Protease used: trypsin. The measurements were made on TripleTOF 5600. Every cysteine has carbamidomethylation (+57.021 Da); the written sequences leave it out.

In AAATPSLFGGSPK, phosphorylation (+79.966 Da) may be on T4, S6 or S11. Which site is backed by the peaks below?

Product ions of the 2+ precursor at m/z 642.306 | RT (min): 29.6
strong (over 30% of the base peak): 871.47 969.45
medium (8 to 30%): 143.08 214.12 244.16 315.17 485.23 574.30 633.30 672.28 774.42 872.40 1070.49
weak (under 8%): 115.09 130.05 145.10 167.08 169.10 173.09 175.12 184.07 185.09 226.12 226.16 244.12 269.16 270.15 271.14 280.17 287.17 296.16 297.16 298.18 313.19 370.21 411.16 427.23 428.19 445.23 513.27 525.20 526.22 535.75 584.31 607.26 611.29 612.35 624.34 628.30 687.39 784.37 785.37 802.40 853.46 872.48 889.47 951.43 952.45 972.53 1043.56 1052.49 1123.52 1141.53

Localized to S11: AAATPSLFGGS[+79.9663]PK. A fit to y5 at 525.20, y6 at 672.28 and y7 at 785.37 is obtained with S11 and not with S6. Looking at b4 at 315.17, y9++ at 485.23 and y9 at 969.45, the match is with S11, not with T4.

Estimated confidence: confident, 99%
Peak annotations:
  115.09 a2
  143.08 b2
  173.09 int. AT
  185.09 int. PS
  214.12 b3
  226.16 y2-H2O
  244.16 y2
  280.17 int. PSL-H2O
  297.16 b4-H2O
  298.18 int. PSL
  313.19 y3-H3PO4
  315.17 b4
  370.21 y4-H3PO4
  411.16 y3
  427.23 y5-H3PO4
  428.19 y8-NH3++
  485.23 y9++
  525.20 y5
  535.75 y10++
  574.30 y6-H3PO4
  633.30 p-H2O++
  672.28 y6
  687.39 y7-H3PO4
  774.42 y8-H3PO4
  785.37 y7
  871.47 y9-H3PO4
  872.40 y8
  951.43 y9-H2O
  969.45 y9
  972.53 y10-H3PO4
  1043.56 y11-H3PO4
  1052.49 y10-H2O
  1070.49 y10
  1123.52 y11-H2O
  1141.53 y11